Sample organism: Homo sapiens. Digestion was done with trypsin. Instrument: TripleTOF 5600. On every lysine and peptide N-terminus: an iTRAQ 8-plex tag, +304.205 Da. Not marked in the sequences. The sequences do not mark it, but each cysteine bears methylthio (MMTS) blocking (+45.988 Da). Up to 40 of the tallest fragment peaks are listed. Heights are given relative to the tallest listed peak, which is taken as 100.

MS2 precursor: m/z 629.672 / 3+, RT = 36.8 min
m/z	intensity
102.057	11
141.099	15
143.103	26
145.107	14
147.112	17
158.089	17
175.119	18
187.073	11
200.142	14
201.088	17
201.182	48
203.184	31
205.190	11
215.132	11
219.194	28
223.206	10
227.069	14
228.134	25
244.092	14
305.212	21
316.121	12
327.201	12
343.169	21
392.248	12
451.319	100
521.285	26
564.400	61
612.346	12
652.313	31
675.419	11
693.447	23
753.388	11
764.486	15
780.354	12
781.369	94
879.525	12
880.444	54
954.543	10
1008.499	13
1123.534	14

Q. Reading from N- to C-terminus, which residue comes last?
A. Lysine, symbol K.

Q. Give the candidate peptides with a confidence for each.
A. SEMEVQDAELK (very strong)

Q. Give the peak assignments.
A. 451.319 [y1]; 564.400 [y2]; 693.447 [y3]; 764.486 [y4]; 879.525 [y5]; 392.248 [b1]; 521.285 [b2]; 781.369 [b4]; 880.444 [b5]; 1008.499 [b6]; 1123.534 [b7]; 187.073 [internal DA]; 200.142 [internal VQ-CO]; 201.088 [internal AE]; 228.134 [internal VQ]; 244.092 [internal QD]; 305.212 [intact tag]